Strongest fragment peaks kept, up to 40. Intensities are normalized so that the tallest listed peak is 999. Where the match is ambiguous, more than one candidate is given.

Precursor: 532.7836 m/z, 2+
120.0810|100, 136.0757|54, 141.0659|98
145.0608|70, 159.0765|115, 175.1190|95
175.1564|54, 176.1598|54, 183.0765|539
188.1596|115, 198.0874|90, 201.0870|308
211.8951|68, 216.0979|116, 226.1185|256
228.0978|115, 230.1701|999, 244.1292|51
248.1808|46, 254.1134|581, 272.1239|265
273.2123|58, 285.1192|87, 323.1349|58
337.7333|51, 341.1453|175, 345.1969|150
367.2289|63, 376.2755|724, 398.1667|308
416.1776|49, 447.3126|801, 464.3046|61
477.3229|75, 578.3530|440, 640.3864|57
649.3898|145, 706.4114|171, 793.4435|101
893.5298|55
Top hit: (+42.01)-ASASGAMAK(+229.16)
Posterior probability: 0.99
Modifications: acetylation on the N-terminus and a TMT 6/10/11-plex tag on K9; Chemical formula: C41[13C]4H78N11[15N]O15S; Calculated mass: 1063.5535 Da; Mass error: -0.8 ppm; Explained intensity: 81%; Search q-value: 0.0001; Protein's organism: Mus musculus; Measured neutral mass: 1063.553 Da
What each peak is:
int(SA-H2O) 141.07
int(SG) 145.06
int(SA) 159.08
b2-H2O 183.08
int(ASG-H2O) 198.09
b2 201.09
int(ASG) 216.10
intact tag 230.17
a3 244.13
b3-H2O 254.11
b3 272.12
b4-H2O 341.15
y5-NH3++ 345.20
y1 376.28
b5-H2O 398.17
b5 416.18
y2 447.31
y3 578.35
y4 649.39
y5 706.41
y6 793.44

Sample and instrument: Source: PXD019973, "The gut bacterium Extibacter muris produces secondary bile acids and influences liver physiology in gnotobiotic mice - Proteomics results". Source species: Mus musculus. Sample conditions: material: liver. Cleavage enzyme: trypsin. Data acquired on Q Exactive HF.